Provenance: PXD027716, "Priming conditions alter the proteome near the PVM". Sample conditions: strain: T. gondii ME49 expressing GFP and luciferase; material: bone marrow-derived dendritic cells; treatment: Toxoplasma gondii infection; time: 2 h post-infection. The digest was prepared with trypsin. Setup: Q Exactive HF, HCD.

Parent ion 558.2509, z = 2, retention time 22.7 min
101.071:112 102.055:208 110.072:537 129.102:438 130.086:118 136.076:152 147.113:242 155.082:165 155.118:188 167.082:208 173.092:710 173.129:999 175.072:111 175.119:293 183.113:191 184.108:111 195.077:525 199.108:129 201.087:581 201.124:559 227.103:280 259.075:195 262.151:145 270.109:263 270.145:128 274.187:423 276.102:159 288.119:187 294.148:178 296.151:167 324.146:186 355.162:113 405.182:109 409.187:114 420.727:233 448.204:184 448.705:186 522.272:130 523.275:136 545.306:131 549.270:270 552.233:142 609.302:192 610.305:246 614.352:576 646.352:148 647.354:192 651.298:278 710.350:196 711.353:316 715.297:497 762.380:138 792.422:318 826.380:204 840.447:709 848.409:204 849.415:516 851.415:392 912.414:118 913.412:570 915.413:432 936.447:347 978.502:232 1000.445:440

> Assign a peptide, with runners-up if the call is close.
AESIYEEM(ox)K
Match confidence: confident, 99%

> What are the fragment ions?
102.055 [imm(E)], 129.102 [y1-H2O], 130.086 [y1-NH3], 136.076 [imm(Y)], 147.113 [y1], 173.092 [a2], 201.087 [b2], 270.109 [b3-H2O], 288.119 [b3], 294.148 [y2], 405.182 [y3-H2O], 552.233 [y4], 651.298 [y5-CH4SO], 715.297 [y5], 851.415 [y7-CH4SO], 915.413 [y7]
Likely interfering peptide: LSSDTSLM(ox)SR/2 at m/z 556.77, with 175.119 [y1], 201.124 [b2], 262.151 [y2], 409.187 [y3], 522.272 [y4], 609.302 [y5], 710.350 [y6], 912.414 [y8]